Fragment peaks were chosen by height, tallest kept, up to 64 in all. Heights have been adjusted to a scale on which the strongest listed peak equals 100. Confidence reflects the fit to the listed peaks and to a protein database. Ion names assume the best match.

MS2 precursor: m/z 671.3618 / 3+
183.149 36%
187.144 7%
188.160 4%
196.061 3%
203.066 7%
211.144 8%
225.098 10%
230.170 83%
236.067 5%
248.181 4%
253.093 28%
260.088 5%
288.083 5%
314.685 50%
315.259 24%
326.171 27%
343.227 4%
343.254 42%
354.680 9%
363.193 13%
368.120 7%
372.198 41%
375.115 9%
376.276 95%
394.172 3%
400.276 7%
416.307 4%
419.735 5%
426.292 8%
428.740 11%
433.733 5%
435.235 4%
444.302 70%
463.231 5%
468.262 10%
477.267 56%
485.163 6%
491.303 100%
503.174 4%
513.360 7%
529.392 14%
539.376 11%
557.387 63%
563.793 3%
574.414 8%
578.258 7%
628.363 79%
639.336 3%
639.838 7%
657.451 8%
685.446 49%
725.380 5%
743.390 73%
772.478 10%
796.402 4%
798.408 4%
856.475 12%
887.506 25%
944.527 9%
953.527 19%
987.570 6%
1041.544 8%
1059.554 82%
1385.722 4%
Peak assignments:
y1 376.276
y2 491.303
y3 628.363
y3++ 314.685
y4 743.390
y4++ 372.198
y5 856.475
y5++ 428.740
y6 953.527
y6++ 477.267
b1 343.254
b2 444.302
b3 557.387
b4 685.446
b5 772.478
b6 887.506
b7 944.527
b8 1059.554
y4-H2O 725.380
y4-H2O++ 363.193
y5-H2O++ 419.735
y6-H2O++ 468.262
b2-H2O 426.292
b3-H2O 539.376
b8-H2O 1041.544
a1 315.259
a2 416.307
a3 529.392
a4 657.451
int PI-CO 183.149
int SD 203.066
int PI 211.144
int DH-CO 225.098
int DH 253.093
int SDG 260.088
int DGD 288.083
int DPI 326.171
int DHD 368.120
int SDGD 375.115
int PIDH 463.231
int PIDHD 578.258
cleaved tag 230.170
Sequence: (+229.16)-ITIQSDGDPIDHDK(+229.16)
Chance of being right: 99%
Mods: a TMT 6/10/11-plex tag on the N-terminus and a TMT 6/10/11-plex tag on K14
Chemical formula: C81[13C]8H144N20[15N]2O30
Theoretical neutral mass: 2011.0628 Da
Explained intensity: 92%
Cleavages seen: 13 of 13
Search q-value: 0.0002

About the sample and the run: Sample: Drosophila melanogaster. Sample details: run type: fraction series; strain: w1118; material: thorax (skeletal muscle), male; mixed conditions: age 1 week and 8 weeks; fraction: 11. Digest: trypsin. Instrument: Orbitrap Fusion (fragmentation by HCD).